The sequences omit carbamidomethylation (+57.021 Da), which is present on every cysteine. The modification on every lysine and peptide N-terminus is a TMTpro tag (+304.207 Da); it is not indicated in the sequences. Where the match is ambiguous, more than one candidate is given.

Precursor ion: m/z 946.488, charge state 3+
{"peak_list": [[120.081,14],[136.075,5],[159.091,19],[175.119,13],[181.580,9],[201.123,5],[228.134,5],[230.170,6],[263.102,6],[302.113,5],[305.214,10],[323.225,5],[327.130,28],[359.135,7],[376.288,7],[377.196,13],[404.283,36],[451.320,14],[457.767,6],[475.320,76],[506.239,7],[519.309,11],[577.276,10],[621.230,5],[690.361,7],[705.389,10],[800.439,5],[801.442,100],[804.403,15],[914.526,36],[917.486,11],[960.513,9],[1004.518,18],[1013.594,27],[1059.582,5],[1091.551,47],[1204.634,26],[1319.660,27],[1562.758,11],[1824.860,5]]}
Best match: VAPNDLVFDGWDISSLNLAEAMR
Probability: 0.99
Modified residues: only the fixed ones; Molecular formula: C120[13C]7H198N30[15N]2O39S; Explained intensity: 87%; Bond coverage: 17 of 22; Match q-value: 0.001; Protein: Inositol-3-phosphate synthase 1 (Isyna1, Q9JHU9); Protein's organism: Mus musculus; Observed mass: 2836.442 Da; Residues the ladder does not order: P3-D5, F8-D9, G10-W11, A21-M22
Peak annotations: y1 (175.119) | y3 (377.196) | y4 (506.239) | y5 (577.276) | y6 (690.361) | y7 (804.403) | y8 (917.486) | y9 (1004.518) | y10 (1091.551) | y11 (1204.634) | y12 (1319.660) | y14 (1562.758) | y16 (1824.860) | b1 (404.283) | b2 (475.320) | b5 (801.442) | b6 (914.526) | b7 (1013.594) | a1 (376.288) | internal IS (201.123) | internal LN (228.134) | internal FD (263.102) | internal WD (302.113) | internal PND (327.130) | internal DGW (359.135) | imm(F) (120.081) | imm(W) (159.091) | whole tag (305.214)

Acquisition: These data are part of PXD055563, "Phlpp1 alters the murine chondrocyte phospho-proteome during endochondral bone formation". Sampled organism(s): Mus musculus. Cell lysis in SDS/TEAB, S-trap trypsin digestion, TMTpro labelling, basic pH fractionation into 12 concatenated fractions; part analysed as total proteome, rest Fe-NTA phosphopeptide enriched; nanoLC C18 120 min gradient, Orbitrap Eclipse DDA. The sample: material: chondrocytes; extract: total protein (unenriched); fraction: 07. The proteins were cleaved with trypsin.